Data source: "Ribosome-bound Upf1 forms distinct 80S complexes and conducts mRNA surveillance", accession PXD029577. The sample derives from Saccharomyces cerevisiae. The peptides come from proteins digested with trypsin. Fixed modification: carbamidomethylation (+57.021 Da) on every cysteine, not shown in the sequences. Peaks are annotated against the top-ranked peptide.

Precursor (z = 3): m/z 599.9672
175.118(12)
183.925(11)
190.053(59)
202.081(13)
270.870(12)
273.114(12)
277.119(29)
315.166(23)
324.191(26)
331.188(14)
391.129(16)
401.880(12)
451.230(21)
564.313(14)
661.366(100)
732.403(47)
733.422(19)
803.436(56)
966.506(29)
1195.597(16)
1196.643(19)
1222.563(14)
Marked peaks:
y1	175.118
b1	190.053
internal-NS	202.081
internal-FE	277.119
internal-NSL	315.166
y5++	331.188
b3	391.129
y3	451.230
y4	564.313
y5	661.366
y6	732.403
y7	803.436
y8	966.506
y10	1195.597
Interpretation: [Acetyl]-M[Oxidation]NSLVTQYAAPLFER (confidence 0.99)
Modified residues: acetylation on the N-terminus and oxidation on M1; Explained intensity: 78%; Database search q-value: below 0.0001; Species: Saccharomyces cerevisiae; Neutral mass: 1796.880 Da